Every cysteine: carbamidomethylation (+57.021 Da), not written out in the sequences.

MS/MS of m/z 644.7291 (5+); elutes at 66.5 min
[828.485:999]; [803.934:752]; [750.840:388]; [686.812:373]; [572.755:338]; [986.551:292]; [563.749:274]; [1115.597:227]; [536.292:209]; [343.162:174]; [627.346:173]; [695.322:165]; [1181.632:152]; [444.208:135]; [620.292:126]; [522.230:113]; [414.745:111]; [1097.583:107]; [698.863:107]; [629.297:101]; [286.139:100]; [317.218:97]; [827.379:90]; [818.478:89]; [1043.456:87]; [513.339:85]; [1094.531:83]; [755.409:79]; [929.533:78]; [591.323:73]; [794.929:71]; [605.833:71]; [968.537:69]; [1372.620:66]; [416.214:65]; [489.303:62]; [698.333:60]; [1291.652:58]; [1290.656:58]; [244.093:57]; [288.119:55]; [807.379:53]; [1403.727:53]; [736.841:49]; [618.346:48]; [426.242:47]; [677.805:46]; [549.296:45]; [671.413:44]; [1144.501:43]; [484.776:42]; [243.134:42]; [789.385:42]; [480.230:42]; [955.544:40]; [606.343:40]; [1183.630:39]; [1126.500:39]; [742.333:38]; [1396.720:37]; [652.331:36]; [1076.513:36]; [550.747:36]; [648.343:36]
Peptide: GERHFAESETLDQLPLTNPEHFGTPVIGK
Probability: 99%
Calculated monoisotopic mass: 3218.5996 Da | Precursor error: +2.9 ppm | Matched intensity: 55% | From protein: AT-rich interactive domain-containing protein 4B (ARID4B, Q4LE39) | Residues the ladder does not order: G1-H4, F5-A6, S8-E9, P19-E20, G23-T24, P25-V26, I27-K29
Fragment assignments:
- 244.093: int DQ
- 288.119: int AES
- 317.218: y3
- 480.230: b4
- 513.339: y5
- 522.230: b9++
- 536.292: y15+++
- 563.749: b10-H2O++
- 572.755: b10++
- 591.323: y11++
- 620.292: b11-H2O++
- 629.297: b11++
- 648.343: y12++
- 652.331: int PLTNPE
- 671.413: y7
- 677.805: b12-H2O++
- 686.812: b12++
- 698.333: b6
- 698.863: y13++
- 742.333: b13-NH3++
- 750.840: b13++
- 755.409: y14++
- 794.929: y15-H2O++
- 803.934: y15++
- 807.379: b14++
- 818.478: y8
- 827.379: b7
- 955.544: y9
- 1043.456: b9
- 1126.500: b10-H2O
- 1144.501: b10
- 1181.632: y11
- 1372.620: b12
- 1396.720: y13

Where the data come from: The biological material was derived from Homo sapiens. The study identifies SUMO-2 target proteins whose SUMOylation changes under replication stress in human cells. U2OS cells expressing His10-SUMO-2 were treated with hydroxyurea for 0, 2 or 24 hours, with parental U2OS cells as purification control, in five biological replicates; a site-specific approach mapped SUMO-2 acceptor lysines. Sample details: strain: U2OS; treatment: hydroxyurea; time: 2 h; extract: His10-SUMO-2 conjugate purification (denaturing). Proteolytic enzyme: trypsin. Fragmentation mode: HCD.